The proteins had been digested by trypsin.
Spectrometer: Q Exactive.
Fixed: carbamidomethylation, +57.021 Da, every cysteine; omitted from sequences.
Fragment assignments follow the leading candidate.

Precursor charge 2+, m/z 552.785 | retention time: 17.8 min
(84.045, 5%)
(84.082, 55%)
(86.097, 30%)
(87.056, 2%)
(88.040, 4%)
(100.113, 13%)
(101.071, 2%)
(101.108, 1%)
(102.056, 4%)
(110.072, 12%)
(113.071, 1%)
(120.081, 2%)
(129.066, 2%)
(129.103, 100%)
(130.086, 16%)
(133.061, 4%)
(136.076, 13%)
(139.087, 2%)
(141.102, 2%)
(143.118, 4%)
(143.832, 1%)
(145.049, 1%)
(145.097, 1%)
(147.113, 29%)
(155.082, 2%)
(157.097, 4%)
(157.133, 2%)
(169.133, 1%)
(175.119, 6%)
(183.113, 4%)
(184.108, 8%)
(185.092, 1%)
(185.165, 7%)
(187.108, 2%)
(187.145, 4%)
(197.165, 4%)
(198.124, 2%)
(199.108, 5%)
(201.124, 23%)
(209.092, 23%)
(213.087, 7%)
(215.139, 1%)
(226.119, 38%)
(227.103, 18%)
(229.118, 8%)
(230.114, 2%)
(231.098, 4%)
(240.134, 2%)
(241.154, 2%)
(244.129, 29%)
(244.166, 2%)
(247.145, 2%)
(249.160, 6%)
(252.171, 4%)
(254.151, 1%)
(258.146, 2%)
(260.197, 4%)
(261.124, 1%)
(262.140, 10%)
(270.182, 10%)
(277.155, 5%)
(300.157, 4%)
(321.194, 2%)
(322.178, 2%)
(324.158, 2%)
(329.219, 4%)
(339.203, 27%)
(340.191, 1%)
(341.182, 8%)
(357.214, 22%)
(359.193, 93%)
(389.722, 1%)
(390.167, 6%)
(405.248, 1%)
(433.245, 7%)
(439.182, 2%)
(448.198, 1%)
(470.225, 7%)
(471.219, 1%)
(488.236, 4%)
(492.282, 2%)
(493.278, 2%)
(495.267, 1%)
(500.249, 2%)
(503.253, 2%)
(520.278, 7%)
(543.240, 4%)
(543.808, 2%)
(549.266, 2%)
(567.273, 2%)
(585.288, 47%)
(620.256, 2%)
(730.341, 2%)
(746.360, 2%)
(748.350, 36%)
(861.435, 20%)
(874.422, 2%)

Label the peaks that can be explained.
147.113 → y1 +K
262.140 → y2 +D
359.193 → y3 +P
488.236 → y4 +E
585.288 → y5 +P
748.350 → y6 +Y
861.435 → y7 +L
495.267 → y8 2+ +K
244.129 → b2 +DK
357.214 → b3 +L
520.278 → b4 +Y
129.103 → y1-H2O
130.086 → y1-NH3
341.182 → y3-H2O
470.225 → y4-H2O
567.273 → y5-H2O
730.341 → y6-H2O
226.119 → b2-H2O
227.103 → b2-NH3
339.203 → b3-H2O
340.191 → b3-NH3
503.253 → b4-NH3
471.219 → b8-NH3 2+
88.040 → a1
329.219 → a3
492.282 → a4
185.092 → int(PD-CO)
213.087 → int(PD)
249.160 → int(LY-CO)
261.124 → int(YP)
277.155 → int(LY)
324.158 → int(PEP)
390.167 → int(YPE)
405.248 → int(KLY)
439.182 → int(PEPD)
84.045 → Imm-E-H2O
84.082 → Imm-K-NH3
86.097 → Imm-L/I
101.108 → Imm-K
102.056 → Imm-E
136.076 → Imm-Y

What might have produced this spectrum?
1. DKLYPEPDK, confident, 99%

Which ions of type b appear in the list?
b2, b3 and b4.

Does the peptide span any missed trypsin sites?
Yes: after K2 (1 in all).